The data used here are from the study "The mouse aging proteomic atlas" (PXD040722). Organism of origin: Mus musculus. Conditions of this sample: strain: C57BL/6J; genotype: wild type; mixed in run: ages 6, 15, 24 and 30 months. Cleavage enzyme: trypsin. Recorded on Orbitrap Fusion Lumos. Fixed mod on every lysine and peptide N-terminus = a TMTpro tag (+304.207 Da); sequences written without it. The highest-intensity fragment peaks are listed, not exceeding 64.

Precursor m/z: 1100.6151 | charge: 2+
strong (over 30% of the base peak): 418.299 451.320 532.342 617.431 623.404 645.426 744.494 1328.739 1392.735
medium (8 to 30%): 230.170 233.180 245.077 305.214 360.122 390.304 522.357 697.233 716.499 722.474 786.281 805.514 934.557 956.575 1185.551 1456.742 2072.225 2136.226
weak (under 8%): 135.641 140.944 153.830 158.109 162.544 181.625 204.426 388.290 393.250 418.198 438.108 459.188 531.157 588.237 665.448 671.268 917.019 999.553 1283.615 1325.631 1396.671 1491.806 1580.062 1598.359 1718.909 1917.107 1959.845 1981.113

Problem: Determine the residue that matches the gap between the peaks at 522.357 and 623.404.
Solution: Peak-to-peak difference 101.047; matches threonine (T), residue mass 101.048.

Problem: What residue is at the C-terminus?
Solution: Lysine, i.e. K.

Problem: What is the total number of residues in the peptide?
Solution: Number of residues: 14.

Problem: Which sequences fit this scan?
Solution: {"INIVPDM[Oxidation]VEM[Oxidation]VTAK": 0.99}

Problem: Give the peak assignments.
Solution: 451.32 [y1], 522.36 [y2], 623.40 [y3], 722.47 [y4], 1456.74 [y10], 418.30 [b1], 532.34 [b2], 645.43 [b3], 744.49 [b4], 956.58 [b6], 805.51 [y5-CH4SO], 934.56 [y6-CH4SO], 1392.74 [y10-CH4SO], 1491.81 [y11-CH4SO], 390.30 [a1], 617.43 [a3], 716.50 [a4], 360.12 [int PDM[Oxidation]], 459.19 [int VPDM[Oxidation]], 588.24 [int PDM[Oxidation]VE], 305.21 [tag ion]